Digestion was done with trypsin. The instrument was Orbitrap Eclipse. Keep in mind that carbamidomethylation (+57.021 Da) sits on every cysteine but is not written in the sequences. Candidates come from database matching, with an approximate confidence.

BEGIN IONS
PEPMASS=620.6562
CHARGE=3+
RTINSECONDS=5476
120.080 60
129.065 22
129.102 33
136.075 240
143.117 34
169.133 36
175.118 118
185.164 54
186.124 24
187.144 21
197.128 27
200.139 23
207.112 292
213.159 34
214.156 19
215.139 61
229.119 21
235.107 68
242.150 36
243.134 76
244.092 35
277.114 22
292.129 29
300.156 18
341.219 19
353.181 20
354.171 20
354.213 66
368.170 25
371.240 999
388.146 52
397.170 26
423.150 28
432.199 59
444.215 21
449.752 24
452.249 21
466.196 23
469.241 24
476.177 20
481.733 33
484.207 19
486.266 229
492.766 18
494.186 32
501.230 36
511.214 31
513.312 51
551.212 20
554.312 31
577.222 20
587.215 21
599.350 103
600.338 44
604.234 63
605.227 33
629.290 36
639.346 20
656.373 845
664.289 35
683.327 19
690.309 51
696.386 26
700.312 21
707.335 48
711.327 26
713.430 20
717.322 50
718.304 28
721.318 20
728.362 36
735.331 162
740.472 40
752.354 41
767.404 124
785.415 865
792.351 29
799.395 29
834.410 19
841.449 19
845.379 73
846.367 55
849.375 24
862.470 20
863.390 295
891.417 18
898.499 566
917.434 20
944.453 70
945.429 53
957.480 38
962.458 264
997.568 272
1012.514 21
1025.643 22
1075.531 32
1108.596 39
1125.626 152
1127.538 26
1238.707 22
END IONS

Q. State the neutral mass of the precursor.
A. Neutral mass = 3 × (m/z − 1.00728) = 1858.947 Da.

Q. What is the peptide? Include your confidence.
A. AYGSDQIQVLEGLDPVR, very high, 99%

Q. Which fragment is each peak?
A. y3 at 371.240; y7 at 785.415; y6 at 656.373; y8 at 898.499; b8 at 863.390; a2 at 207.112; y9 at 997.568; b9 at 962.458; imm. Y at 136.075; y4 at 486.266; b7 at 735.331; y10 at 1125.626; y7-H2O at 767.404; y1 at 175.118; y5 at 599.350; int LE at 243.134; b8-H2O at 845.379; b9-H2O at 944.453; b2 at 235.107; y3-NH3 at 354.213; b6-H2O at 604.234; int LE-CO at 215.139; b8-NH3 at 846.367; int VL-CO at 185.164; b9-NH3 at 945.429; int GSDQ at 388.146; b7-H2O at 717.322; a7 at 707.335; y10-NH3 at 1108.596; int PV-CO at 169.133; int QI at 242.150; int DQ at 244.092; int VL at 213.159; b10 at 1075.531; b5 at 494.186; y10-H2O 2+ at 554.312; b3 at 292.129; int YGSD at 423.150; b7-NH3 at 718.304; int PV at 197.128; y8 2+ at 449.752; y3 2+ at 186.124; y4-NH3 at 469.241; a5 at 466.196; y11 at 1238.707; int LD at 229.119; b5-H2O at 476.177; y6-NH3 at 639.346; int QI-CO at 214.156; int IQV at 341.219; int LEG at 300.156

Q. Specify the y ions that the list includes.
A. y1, y3, y4, y5, y6, y7, y8, y9, y10 and y11.